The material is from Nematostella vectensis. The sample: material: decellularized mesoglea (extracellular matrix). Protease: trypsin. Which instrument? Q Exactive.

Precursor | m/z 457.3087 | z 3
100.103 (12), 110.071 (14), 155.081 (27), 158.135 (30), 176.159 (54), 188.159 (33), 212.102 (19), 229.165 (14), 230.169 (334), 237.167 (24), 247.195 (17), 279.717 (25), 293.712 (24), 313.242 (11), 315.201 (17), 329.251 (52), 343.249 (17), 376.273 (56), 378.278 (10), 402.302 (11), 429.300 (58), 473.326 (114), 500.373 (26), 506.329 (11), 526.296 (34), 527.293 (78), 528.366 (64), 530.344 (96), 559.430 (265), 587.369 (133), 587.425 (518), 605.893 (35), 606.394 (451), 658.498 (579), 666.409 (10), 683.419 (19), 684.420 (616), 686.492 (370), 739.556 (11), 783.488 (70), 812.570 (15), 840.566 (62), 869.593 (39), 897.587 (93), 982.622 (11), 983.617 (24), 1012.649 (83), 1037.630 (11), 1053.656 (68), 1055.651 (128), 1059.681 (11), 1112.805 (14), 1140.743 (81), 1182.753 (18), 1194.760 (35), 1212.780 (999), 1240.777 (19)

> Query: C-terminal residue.
Lysine, i.e. K.

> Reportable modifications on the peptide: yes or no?
Yes, this peptide carries a TMT 6/10/11-plex tag on the N-terminus, a TMT 6/10/11-plex tag on K1 and a TMT 6/10/11-plex tag on K7.

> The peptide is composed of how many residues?
7 residues.

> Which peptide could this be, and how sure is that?
1. [TMT6plex]-K[TMT6plex]VPGGPK[TMT6plex] (confidence 99%)

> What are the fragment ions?
m/z 155.081: internal-PG
m/z 212.102: internal-PGG
m/z 230.169: intact tag
m/z 237.167: y2^2
m/z 376.273: y1
m/z 473.326: y2
m/z 530.344: y3
m/z 559.430: a1
m/z 587.369: y4
m/z 587.425: b1
m/z 658.498: a2
m/z 684.420: y5
m/z 686.492: b2
m/z 783.488: y6
m/z 812.570: a4
m/z 840.566: b4
m/z 869.593: a5
m/z 897.587: b5

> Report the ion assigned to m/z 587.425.
Peak at m/z 587.425, assigned b1: the first residue (K), charge 1+.

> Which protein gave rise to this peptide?
Piwi1 (A0A286RTH9), residues 372 to 378.

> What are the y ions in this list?
y1, y2, y3, y4, y5 and y6.